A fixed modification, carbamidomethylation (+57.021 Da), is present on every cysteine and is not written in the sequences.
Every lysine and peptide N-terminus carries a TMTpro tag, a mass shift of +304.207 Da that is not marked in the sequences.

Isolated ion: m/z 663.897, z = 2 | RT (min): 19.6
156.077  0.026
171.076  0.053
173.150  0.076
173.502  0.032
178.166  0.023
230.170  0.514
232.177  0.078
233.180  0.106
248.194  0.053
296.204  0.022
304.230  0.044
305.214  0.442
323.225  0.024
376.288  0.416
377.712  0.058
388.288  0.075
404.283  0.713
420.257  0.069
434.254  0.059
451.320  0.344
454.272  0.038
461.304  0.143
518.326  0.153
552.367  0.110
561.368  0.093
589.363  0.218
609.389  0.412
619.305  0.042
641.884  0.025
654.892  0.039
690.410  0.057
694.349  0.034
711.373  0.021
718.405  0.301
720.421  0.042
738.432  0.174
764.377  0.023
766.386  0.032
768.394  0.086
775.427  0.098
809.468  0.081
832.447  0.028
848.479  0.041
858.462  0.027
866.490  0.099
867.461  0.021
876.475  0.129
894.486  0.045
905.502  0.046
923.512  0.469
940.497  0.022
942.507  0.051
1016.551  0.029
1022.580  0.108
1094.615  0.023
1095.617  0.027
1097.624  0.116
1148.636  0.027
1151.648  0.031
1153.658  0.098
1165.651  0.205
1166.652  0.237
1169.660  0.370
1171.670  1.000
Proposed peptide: VGGAEGTK
Estimated confidence: 99%
Also possible: none found
Modified residues: only the fixed ones | Matched intensity: 53% | Observed mass: 1325.779 Da | Residues whose order the peaks leave open: none
Assignments: {"305.214": "whole tag", "376.288": "a1", "404.283": "b1", "451.320": "y1", "461.304": "b2", "518.326": "b3", "552.367": "y2", "561.368": "a4", "589.363": "b4", "609.389": "y3", "654.892": "precursor-H2O++", "690.410": "a5", "718.405": "b5", "720.421": "y4-H2O", "738.432": "y4", "775.427": "b6", "809.468": "y5", "848.479": "y6-H2O", "858.462": "b7-H2O", "866.490": "y6", "876.475": "b7", "905.502": "y7-H2O", "923.512": "y7"}

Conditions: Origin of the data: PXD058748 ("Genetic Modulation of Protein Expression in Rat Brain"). Source organism: Rattus norvegicus. The digesting enzyme was trypsin. Instrument: Orbitrap Fusion; fragmentation: HCD.